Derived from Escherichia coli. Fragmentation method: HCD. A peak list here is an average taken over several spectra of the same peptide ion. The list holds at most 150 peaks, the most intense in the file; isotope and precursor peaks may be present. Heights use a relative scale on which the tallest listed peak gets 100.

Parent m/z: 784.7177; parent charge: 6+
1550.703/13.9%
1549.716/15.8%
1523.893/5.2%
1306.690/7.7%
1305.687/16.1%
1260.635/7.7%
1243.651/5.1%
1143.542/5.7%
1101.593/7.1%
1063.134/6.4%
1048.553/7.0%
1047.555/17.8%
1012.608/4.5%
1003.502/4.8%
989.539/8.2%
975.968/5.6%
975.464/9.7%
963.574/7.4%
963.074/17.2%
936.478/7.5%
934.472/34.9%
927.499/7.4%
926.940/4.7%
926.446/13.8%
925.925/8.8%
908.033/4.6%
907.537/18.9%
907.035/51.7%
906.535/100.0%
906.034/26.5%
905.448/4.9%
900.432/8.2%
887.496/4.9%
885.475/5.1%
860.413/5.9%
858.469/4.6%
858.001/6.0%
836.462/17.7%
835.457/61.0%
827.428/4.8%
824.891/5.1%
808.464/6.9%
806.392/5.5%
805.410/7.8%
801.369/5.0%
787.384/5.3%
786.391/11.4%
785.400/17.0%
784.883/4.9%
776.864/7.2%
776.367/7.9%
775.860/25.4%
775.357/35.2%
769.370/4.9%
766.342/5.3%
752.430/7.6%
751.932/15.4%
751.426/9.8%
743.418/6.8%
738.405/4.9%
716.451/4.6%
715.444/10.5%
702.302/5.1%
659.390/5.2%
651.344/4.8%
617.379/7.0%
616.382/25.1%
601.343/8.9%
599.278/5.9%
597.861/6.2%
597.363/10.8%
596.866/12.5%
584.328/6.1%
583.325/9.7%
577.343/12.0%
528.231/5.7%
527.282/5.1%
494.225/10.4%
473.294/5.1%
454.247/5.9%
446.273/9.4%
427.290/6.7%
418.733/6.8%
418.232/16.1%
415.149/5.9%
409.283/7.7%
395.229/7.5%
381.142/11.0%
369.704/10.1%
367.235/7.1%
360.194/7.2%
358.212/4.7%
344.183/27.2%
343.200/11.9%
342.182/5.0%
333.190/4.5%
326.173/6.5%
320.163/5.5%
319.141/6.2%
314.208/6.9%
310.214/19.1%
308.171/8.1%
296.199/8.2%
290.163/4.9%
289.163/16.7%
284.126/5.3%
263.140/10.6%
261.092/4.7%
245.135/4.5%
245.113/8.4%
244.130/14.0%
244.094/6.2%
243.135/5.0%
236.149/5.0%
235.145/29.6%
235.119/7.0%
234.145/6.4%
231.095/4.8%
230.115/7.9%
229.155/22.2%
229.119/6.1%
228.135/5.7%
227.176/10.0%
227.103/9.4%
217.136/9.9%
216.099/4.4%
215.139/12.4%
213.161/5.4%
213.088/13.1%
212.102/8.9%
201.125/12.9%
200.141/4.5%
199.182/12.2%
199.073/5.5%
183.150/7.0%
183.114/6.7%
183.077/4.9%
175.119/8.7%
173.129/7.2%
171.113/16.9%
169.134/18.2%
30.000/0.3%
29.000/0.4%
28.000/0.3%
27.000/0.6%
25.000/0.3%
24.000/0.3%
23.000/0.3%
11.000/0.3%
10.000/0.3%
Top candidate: AVHPLTGEEIPVWAANFVLMEYGTGAVMAVPGHDQRDYEFASK [0.90]
Theoretical neutral mass: 4702.2625 Da
Bond coverage: 13 of 42
From protein: Leucine--tRNA ligase (leuS, P07813)
Protein positions: 309-351
Species: Escherichia coli
Matched peaks:
171.113: b2
234.145: y2
290.163: b3-H2O
308.171: b3
601.343: b6-H2O
766.342: y13-H2O^2+
775.357: y13^2+
775.860: y13^2+ iso1
776.367: y13^2+ iso2
776.864: y13^2+ iso3
805.410: b8
824.891: y14^2+
860.413: y15^2+
925.925: y16^2+
934.472: b9
975.464: y17^2+
975.968: y17^2+ iso1
1047.555: b10
1048.553: b10 iso1
1143.542: y9
1243.651: b12
1549.716: y13
1550.703: y13 iso1